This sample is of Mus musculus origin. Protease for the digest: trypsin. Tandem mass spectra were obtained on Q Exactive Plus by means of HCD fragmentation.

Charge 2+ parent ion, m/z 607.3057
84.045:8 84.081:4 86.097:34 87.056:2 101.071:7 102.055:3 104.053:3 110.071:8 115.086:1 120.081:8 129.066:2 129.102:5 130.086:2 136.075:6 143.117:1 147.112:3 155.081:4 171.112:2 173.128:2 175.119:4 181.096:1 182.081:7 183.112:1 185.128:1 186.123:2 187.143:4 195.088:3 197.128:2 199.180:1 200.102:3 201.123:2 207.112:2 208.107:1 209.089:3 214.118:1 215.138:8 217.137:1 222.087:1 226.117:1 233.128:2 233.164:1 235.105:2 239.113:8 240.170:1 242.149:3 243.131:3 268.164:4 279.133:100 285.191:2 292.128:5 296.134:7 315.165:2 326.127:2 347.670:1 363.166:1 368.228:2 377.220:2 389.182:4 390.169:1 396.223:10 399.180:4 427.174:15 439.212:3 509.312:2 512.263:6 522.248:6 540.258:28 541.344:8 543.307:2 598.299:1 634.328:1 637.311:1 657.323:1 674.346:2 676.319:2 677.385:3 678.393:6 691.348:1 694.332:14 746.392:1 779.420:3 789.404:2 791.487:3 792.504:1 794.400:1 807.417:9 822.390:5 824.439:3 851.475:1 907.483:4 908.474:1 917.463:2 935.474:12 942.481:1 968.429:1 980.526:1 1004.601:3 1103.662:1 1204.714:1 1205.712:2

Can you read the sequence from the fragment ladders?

The 2+ precursor at m/z 607.3057 corresponds to a neutral mass of 1212.597 Da.

The y ladder begins at 19.018 (water plus a proton) and is read from the C-terminus:
y1 182.081: +163.063 = Y
y2 279.133: +97.052 = P
y(n) 674.346: +395.213 = residues left unassigned
Delta mass, final y ion to intact peptide (MH+): 539.26 = residues left unassigned

The b-ion series, read from the N-terminus, with a start of 1.007 (one proton):
b2 239.113: +238.106 = tentatively H + T, order unknown
b3 296.134: +57.021 = G
b4 427.174: +131.040 = M
b5 540.258: +113.084 = L/I
b6 637.311: +97.053 = P
b7 694.332: +57.021 = G
b8 807.417: +113.085 = L/I
b9 935.474: +128.057 = Q
The last b ion falls 260.12 short of MH+ minus water, which corresponds to tentatively L/I + M(+15.99), or P + Y, order unknown

From these steps alone: (238.106 Da)GMLPGLQPY. Read L as L or I.

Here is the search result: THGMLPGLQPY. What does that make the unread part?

TH weighs 238.107, for the gap of 238.106.
The peptide's calculated mass is 1212.596 Da.

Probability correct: 99%
Assignments: {"imm Q-NH3": 84.045, "imm L/I": 86.097, "imm Q": 101.071, "imm M": 104.053, "imm H": 110.071, "imm Y": 136.075, "internal GL-CO": 143.117, "internal PG": 155.081, "internal GL": 171.112, "y(1)": 182.081, "internal HG": 195.088, "internal QP": 226.117, "b(2)": 239.113, "internal LQ": 242.149, "internal LPG": 268.164, "y(2)": 279.133, "b(3)": 296.134, "internal HGM": 326.127, "b(7)²⁺": 347.670, "y(3)-H2O": 389.182, "y(3)-NH3": 390.169, "internal PGLQ": 396.223, "a(4)": 399.180, "b(4)": 427.174, "internal HGML": 439.212, "a(5)": 512.263, "b(5)-H2O": 522.248, "b(5)": 540.258, "p-H2O²⁺": 598.299, "b(6)": 637.311, "y(6)-NH3": 657.323, "y(6)": 674.346, "b(7)-H2O": 676.319, "b(7)": 694.332, "a(8)": 779.420, "b(8)-H2O": 789.404, "b(8)": 807.417, "a(9)": 907.483, "b(9)-H2O": 917.463, "b(9)": 935.474}